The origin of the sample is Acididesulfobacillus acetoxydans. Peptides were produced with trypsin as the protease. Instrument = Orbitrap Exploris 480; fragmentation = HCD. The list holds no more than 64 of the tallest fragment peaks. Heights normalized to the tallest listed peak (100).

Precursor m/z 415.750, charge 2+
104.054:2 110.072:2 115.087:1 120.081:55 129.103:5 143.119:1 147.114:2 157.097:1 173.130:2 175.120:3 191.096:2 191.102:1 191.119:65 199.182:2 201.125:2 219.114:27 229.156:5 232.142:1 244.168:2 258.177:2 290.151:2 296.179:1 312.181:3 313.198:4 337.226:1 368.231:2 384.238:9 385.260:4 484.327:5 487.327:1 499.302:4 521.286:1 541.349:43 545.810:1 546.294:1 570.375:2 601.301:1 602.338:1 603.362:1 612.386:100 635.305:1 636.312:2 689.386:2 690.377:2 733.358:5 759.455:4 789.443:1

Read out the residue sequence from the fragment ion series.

Precursor neutral mass is 829.485 Da (m/z 415.750, charge state 2+).

y series, reading in from the C-terminus, initial value water plus a proton (19.018):
y2 229.156: +210.138 = a gap that fits L/I + P (order open)
y3 385.260: +156.104 = R
y4 484.327: +99.067 = V
y5 541.349: +57.022 = G
y6 612.386: +71.037 = A
y7 759.455: +147.069 = F
From the end of the y ladder to the whole peptide (MH+): 71.04 = A

In the b series, reading runs from the N-terminus and begins at a proton (1.007):
b2 219.114: +218.107 = a gap that fits A + F (order open)
b3 290.151: +71.037 = A
b 602.338: +312.187 = a gap consistent with R + R
What remains between the final b ion and the whole peptide (MH+, less water)? 210.14 = a gap that fits L/I + P (order open)

Result: AFAGVR[210.138 Da], incomplete where a mass is shown.

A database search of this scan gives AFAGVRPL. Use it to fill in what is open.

Gap 210.138 -> PL (210.137)
The peptide's calculated mass is 829.481 Da.

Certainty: 99%
Peak annotations: 229.16 [y2] | 385.26 [y3] | 484.33 [y4] | 541.35 [y5] | 612.39 [y6] | 759.46 [y7] | 219.11 [b2] | 290.15 [b3] | 602.34 [b6] | 368.23 [y3-17] | 191.12 [a2] | 129.10 [int GV-28] | 157.10 [int GV] | 313.20 [int GVR] | 384.24 [int AGVR] | 120.08 [imm F]